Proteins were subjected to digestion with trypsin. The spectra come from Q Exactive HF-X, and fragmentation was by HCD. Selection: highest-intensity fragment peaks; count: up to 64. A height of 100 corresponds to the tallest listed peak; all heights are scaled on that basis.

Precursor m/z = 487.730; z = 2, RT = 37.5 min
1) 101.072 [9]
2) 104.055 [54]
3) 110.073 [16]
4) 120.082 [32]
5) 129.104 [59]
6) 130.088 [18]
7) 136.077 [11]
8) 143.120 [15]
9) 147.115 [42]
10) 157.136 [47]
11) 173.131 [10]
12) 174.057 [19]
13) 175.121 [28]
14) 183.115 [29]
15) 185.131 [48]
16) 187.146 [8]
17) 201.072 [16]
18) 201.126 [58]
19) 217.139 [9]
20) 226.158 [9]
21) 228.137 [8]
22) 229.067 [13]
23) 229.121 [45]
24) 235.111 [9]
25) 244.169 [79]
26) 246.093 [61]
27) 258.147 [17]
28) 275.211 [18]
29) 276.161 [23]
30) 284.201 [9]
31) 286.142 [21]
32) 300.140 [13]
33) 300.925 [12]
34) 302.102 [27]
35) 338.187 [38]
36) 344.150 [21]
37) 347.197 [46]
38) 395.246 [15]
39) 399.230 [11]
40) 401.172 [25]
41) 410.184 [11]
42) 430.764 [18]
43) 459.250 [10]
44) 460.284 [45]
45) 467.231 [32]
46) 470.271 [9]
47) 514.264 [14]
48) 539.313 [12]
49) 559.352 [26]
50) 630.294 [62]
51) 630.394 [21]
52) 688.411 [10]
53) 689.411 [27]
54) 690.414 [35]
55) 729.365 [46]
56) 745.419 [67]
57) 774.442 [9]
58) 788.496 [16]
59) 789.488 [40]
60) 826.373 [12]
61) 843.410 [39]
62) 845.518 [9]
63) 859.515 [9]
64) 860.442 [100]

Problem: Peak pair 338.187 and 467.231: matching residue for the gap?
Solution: The peaks are 129.044 apart, matching glutamate (E) with residue mass 129.043.

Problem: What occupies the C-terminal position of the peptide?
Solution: Arginine [R].

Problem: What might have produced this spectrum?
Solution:
* MNVYEYR, very high, 99%

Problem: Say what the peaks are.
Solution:
  175.121 y_1
  338.187 y_2
  467.231 y_3
  630.294 y_4
  729.365 y_5
  843.410 y_6
  246.093 b_2
  229.067 b_2-NH3
  104.055 Imm-M
  136.077 Imm-Y

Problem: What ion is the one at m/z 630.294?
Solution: The peak at m/z 630.294 belongs to y_4, i.e. the last 4 residues (YEYR), charge 1+.

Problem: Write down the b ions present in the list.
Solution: b2.